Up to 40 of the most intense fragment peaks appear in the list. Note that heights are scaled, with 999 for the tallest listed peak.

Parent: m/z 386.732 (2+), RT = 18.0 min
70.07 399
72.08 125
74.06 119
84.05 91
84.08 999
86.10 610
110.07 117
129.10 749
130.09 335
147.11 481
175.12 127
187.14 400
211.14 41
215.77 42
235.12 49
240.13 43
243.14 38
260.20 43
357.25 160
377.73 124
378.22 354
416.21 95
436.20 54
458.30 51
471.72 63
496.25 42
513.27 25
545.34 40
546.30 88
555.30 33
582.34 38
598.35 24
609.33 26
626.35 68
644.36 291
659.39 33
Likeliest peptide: KGETPLK
Assignment confidence: 99%
Other contenders: none
Chemical formula: C34H61N9O11
Theoretical neutral mass: 771.4491 Da
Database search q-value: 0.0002
Species: Mus musculus
Order not fixed by the main ion series: G2-E3
Peak assignments: immonium P at 70.07, immonium T at 74.06, immonium E-H2O at 84.05, immonium K-NH3 at 84.08, immonium L/I at 86.10, y1-H2O at 129.10, y1-NH3 at 130.09, y1 at 147.11, internal-PL at 211.14, y2 at 260.20, y3 at 357.25, precursor-NH3++ at 378.22, b4 at 416.21, y4 at 458.30, b5-NH3 at 496.25, b5 at 513.27, a6 at 598.35, b6-NH3 at 609.33, b6 at 626.35, y6 at 644.36

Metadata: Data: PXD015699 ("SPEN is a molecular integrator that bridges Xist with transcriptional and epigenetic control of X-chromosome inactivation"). Taxon: Mus musculus. Sample conditions: material: nuclear extract; extract: GFP-trap immunoprecipitate. Cleaved with trypsin. These are HCD spectra acquired on Q Exactive HF-X.